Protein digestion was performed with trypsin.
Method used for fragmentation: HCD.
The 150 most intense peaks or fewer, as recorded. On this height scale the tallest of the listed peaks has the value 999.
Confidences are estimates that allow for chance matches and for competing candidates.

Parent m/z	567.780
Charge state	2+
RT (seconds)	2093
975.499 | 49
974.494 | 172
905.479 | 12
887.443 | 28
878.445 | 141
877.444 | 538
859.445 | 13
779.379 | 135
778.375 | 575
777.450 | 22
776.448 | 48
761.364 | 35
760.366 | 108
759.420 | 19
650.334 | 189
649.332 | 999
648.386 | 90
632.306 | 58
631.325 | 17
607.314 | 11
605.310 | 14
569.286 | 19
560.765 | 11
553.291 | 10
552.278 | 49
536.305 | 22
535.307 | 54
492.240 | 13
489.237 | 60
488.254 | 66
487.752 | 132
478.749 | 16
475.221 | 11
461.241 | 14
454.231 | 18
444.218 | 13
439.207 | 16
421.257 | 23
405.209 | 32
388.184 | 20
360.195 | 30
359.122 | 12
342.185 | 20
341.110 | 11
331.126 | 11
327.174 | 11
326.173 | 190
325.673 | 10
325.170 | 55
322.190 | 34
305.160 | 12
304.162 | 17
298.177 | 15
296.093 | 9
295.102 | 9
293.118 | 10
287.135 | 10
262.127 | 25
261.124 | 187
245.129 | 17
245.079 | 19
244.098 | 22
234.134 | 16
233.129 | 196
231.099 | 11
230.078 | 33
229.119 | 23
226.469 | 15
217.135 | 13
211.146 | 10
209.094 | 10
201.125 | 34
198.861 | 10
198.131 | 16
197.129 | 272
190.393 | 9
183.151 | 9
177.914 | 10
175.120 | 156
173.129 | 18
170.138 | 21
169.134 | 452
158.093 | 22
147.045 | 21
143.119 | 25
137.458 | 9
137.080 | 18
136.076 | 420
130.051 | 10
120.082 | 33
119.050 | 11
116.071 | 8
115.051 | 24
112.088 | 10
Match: GGDEQLNVFR [90%]
Mods: none; Chemical formula: C48H75N15O17; Monoisotopic mass: 1133.5465 Da; Share of listed intensity explained: 10%; Bond coverage: 8 of 9; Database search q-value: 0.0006; Neutral mass: 1133.545 Da; Residues the ladder does not order: none
Fragment annotation: 175.120: y1; 648.386: y5; 535.307: y4; 776.448: y6; 322.190: y2; 120.082: imm(F); 230.078: b3; 115.051: b2; 421.257: y3; 158.093: y1-NH3; 536.305: y4 M+1; 777.450: y6 M+1; 759.420: y6-NH3; 359.122: b4; 305.160: y2-NH3; 341.110: b4-H2O; 331.126: a4; 112.088: imm(R-NH3)